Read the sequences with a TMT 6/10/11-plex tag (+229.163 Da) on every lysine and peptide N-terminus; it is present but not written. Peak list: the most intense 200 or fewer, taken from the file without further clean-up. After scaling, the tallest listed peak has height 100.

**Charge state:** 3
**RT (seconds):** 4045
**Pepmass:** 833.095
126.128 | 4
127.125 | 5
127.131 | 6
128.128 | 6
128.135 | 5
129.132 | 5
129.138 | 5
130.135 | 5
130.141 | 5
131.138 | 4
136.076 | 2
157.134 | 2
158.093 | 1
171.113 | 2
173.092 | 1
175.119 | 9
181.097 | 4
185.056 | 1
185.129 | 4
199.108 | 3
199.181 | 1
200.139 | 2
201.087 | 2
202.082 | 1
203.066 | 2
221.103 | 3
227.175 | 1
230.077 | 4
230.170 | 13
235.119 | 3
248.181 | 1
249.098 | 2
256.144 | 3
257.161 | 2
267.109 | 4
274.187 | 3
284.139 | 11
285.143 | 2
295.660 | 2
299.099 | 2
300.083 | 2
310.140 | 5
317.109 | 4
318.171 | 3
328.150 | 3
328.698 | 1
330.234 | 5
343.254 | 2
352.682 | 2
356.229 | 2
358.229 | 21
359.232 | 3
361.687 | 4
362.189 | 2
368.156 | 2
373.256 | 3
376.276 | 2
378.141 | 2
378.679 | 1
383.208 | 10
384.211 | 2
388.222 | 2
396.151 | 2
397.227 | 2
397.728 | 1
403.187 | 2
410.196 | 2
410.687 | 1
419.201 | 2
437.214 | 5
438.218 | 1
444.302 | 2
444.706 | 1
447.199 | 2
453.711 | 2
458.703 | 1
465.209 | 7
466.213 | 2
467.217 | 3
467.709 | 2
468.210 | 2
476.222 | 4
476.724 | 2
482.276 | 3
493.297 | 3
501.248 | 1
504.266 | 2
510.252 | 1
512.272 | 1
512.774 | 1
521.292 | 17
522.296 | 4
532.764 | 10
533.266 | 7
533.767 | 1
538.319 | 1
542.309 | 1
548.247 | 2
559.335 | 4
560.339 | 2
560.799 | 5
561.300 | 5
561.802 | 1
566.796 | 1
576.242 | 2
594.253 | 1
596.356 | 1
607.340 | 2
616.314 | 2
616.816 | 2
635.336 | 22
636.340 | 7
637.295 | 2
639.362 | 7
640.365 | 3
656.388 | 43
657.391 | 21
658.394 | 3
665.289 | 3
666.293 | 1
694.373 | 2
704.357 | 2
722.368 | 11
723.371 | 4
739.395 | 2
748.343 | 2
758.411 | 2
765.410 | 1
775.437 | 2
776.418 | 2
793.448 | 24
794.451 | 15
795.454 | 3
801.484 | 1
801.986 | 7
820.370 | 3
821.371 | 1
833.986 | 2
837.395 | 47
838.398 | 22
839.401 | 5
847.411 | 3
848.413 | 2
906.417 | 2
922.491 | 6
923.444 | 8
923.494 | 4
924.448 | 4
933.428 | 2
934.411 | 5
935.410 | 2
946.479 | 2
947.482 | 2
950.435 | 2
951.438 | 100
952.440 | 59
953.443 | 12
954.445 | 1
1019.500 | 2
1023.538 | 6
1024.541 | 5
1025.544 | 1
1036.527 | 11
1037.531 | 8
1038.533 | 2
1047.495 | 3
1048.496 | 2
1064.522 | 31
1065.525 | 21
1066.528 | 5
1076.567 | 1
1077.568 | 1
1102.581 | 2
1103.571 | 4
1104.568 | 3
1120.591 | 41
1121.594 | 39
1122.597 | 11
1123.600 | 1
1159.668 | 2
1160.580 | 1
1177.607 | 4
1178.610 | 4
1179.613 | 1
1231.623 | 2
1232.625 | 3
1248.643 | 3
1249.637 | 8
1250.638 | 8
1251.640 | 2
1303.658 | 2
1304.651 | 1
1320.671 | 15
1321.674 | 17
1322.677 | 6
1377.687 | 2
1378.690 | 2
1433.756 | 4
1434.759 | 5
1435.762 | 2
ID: QYNSDNIIAEPTEHPWVVR, probability 0.99
Modified residues: only the fixed ones; Molecular formula: C109[13C]4H170N29[15N]O34; Monoisotopic mass: 2496.2600 Da; Cleavages seen: 18 of 18; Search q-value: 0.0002; Precursor neutral mass: 2496.263 Da
Labelled peaks:
- 175.119: y1 +R
- 274.187: y2 +V
- 373.256: y3 +V
- 559.335: y4 +W
- 656.388: y5 +P
- 328.698: y5^2+
- 793.448: y6 +H
- 397.227: y6^2+
- 922.491: y7 +E
- 1023.538: y8 +T
- 512.272: y8^2+
- 1120.591: y9 +P
- 560.799: y9^2+
- 1249.637: y10 +E
- 1320.671: y11 +A
- 1433.756: y12 +I
- 358.229: b1 +Q
- 521.292: b2 +Y
- 635.336: b3 +N
- 722.368: b4 +S
- 837.395: b5 +D
- 951.438: b6 +N
- 1064.522: b7 +I
- 1177.607: b8 +I
- 1248.643: b9 +A
- 1377.687: b10 +E
- 158.093: y1-17
- 257.161: y2-17
- 356.229: y3-17
- 542.309: y4-17
- 639.362: y5-17
- 776.418: y6-17
- 1102.581: y9-18
- 1103.571: y9-17
- 616.314: y10-18^2+
- 765.410: y13-17^2+
- 504.266: b2-17
- 704.357: b4-18
- 820.370: b5-17
- 933.428: b6-18
- 934.411: b6-17
- 1047.495: b7-17
- 1160.580: b8-17
- 1231.623: b9-17
- 330.234: a1
- 493.297: a2
- 607.340: a3
- 694.373: a4
- 923.444: a6
- 1036.527: a7
- 157.134: int IA-28
- 171.113: int PT-28
- 173.092: int AE-28
- 181.097: int PT-18
- 185.056: int SD-18
- 185.129: int IA
- 199.108: int PT
- 199.181: int II-28
- 201.087: int AE
- 202.082: int NS
- 203.066: int SD
- 227.175: int II
- 230.077: int DN
- 235.119: int HP
- 249.098: int EH-18
- 256.144: int PW-28
- 267.109: int EH
- 284.139: int PW
- 299.099: int NSD-18
- 310.140: int EPT-18
- 317.109: int NSD
- 328.150: int EPT
- 368.156: int TEH
- 383.208: int PWV
- 465.209: int PTEH
- 482.276: int PWVV
- 748.343: int PTEHPW
- 136.076: immonium Y
- 230.170: cleaved tag
- 126.128: reporter
- 127.125: reporter
- 127.131: reporter
- 128.128: reporter
- 128.135: reporter
- 129.132: reporter
- 129.138: reporter
- 130.135: reporter
- 130.141: reporter
- 131.138: reporter
- 285.143: int PW isotope
- 359.232: b1 isotope
- 384.211: int PWV isotope
- 397.728: y6^2+ isotope
- 466.213: int PTEH isotope
- 512.774: y8^2+ isotope
- 522.296: b2 isotope
- 560.339: y4 isotope
- 561.300: y9^2+ isotope
- 561.802: y9^2+ 2nd isotope
- 616.816: y10-18^2+ isotope
- 636.340: b3 isotope
- 640.365: y5-17 isotope
- 657.391: y5 isotope
- 658.394: y5 2nd isotope
- 723.371: b4 isotope
- 794.451: y6 isotope
- 795.454: y6 2nd isotope
- 821.371: b5-17 isotope
- 838.398: b5 isotope
- 839.401: b5 2nd isotope
- 923.494: y7 isotope
- 924.448: a6 isotope
- 935.410: b6-17 isotope
- 952.440: b6 isotope
- 953.443: b6 2nd isotope
- 954.445: b6 3rd isotope
- 1024.541: y8 isotope
- 1025.544: y8 2nd isotope
- 1037.531: a7 isotope
- 1038.533: a7 2nd isotope
- 1048.496: b7-17 isotope
- 1065.525: b7 isotope
- 1066.528: b7 2nd isotope
- 1104.568: y9-17 isotope
- 1121.594: y9 isotope
- 1122.597: y9 2nd isotope
- 1123.600: y9 3rd isotope
- 1178.610: b8 isotope
- 1179.613: b8 2nd isotope
- 1232.625: b9-17 isotope
- 1250.638: y10 isotope
- 1251.640: y10 2nd isotope
- 1321.674: y11 isotope
- 1322.677: y11 2nd isotope
- 1378.690: b10 isotope
- 1434.759: y12 isotope
- 1435.762: y12 2nd isotope

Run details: Source organism: Drosophila melanogaster. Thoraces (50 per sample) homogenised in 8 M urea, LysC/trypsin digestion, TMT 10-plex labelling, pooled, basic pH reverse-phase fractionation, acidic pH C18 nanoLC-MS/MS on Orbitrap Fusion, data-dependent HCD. Protein cleavage by trypsin. How were the spectra acquired? On Orbitrap Fusion, using HCD.